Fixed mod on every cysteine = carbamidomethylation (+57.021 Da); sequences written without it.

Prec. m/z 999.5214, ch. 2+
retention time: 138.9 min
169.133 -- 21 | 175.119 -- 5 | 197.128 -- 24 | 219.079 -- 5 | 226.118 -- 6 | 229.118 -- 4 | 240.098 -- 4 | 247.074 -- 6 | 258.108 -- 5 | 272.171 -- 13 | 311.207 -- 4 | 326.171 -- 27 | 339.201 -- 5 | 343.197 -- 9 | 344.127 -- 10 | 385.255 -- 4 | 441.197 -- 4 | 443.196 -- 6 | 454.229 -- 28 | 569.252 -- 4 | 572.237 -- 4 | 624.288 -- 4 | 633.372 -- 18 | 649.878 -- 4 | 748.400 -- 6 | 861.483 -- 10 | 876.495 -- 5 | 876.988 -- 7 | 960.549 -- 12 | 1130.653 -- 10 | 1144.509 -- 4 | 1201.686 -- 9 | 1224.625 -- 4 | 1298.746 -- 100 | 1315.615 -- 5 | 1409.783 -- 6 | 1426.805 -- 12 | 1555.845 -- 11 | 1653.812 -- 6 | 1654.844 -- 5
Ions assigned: {"y1 +R": 175.119, "y2 +P": 272.171, "y3 +L": 385.255, "y5 +TF": 633.372, "y6 +D": 748.400, "y7 +L": 861.483, "y8 +V": 960.549, "y10 +GL": 1130.653, "y11 +A": 1201.686, "y12 +P": 1298.746, "y12++": 649.878, "y13 +Q": 1426.805, "y14 +E": 1555.845, "y16++ +PV": 876.495, "b2 +DM": 247.074, "b3 +P": 344.127, "b4 +V": 443.196, "b5 +E": 572.237, "y13-NH3": 1409.783, "a2": 219.079, "int. PV-CO": 169.133, "int. PV": 197.128, "int. QP": 226.118, "int. VE": 229.118, "int. EQ-H2O": 240.098, "int. EQ": 258.108, "int. PVE": 326.171, "int. PAGL": 339.201, "int. PVEQ": 454.229}
Plausible peptides:
1) DMPVEQPAGLVLDTFLPR, near certain
Calculated mass: 1997.0292 Da
Precursor mass error: -0.5 ppm
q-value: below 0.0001
Protein match: Porphobilinogen deaminase (hemC, Q5LMB4)
Taxon: Ruegeria pomeroyi
Precursor neutral mass: 1997.028 Da

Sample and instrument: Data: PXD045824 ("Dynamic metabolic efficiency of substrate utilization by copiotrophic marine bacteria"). Species in the dataset: Alteromonas macleodii and Ruegeria pomeroyi DSS-3. Sample conditions: strain: DSS-3; material: cells; medium: acetate. For digestion, trypsin was used. The peptides were measured on Orbitrap Fusion.